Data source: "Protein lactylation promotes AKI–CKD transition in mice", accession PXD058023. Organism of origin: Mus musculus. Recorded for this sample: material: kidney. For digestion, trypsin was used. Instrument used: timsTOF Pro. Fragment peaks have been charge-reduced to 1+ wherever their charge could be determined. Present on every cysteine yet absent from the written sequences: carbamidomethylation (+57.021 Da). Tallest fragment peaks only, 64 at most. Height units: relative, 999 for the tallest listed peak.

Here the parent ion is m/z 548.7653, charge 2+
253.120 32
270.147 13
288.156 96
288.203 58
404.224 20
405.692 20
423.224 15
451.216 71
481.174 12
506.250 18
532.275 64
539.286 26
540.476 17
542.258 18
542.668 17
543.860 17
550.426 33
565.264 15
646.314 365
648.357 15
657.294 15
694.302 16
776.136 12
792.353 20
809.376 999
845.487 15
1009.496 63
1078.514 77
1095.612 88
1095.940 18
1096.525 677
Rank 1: SK(lac)YNEDIR 90%
Modified residues: lactylation on K2
Precursor error: -3.3 ppm
Bonds covered: 6 of 7
Residues whose order the peaks leave open: I7-R8
Fragment ions: 288.203 = y2 | 532.275 = y4 | 646.314 = y5 | 809.376 = y6 | 1009.496 = y7 | 288.156 = b2 | 451.216 = b3 | 565.264 = b4 | 694.302 = b5 | 792.353 = y6-NH3 | 270.147 = b2-H2O | 423.224 = a3 | 1096.525 = p